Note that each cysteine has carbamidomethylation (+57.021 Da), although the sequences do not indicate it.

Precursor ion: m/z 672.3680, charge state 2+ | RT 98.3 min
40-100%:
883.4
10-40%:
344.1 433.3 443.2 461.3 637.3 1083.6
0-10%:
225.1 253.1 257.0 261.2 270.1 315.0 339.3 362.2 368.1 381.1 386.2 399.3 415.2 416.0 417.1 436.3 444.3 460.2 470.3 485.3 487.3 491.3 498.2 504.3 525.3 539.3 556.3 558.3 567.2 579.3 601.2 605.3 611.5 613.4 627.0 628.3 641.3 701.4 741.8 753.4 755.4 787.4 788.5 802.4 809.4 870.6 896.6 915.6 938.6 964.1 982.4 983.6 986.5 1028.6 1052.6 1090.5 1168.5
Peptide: FLTVPPSDGSPVK (confidence 90%)
Calculated mass: 1342.7133 Da
Mass error: +6.1 ppm
Matched intensity: 50%
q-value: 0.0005
Neutral mass: 1342.721 Da
Order not shown by the fragments: F1-L2, P6-D8, G9-K13
Peak labels:
m/z 261.2: b2
m/z 344.1: b3-18
m/z 362.2: b3
m/z 433.3: a4
m/z 443.2: b4-18
m/z 444.3: b4-18+i
m/z 461.3: b4
m/z 470.3: y5-17
m/z 487.3: y5
m/z 558.3: b5
m/z 637.3: b6-18
m/z 883.4: y9
m/z 982.4: y10
m/z 1083.6: y11

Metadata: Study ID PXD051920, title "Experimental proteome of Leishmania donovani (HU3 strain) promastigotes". Organism: Leishmania donovani. The enzyme used for digestion was trypsin. Note that the instrument was LTQ Orbitrap Velos. Fragment tolerance: 0.5 m/z.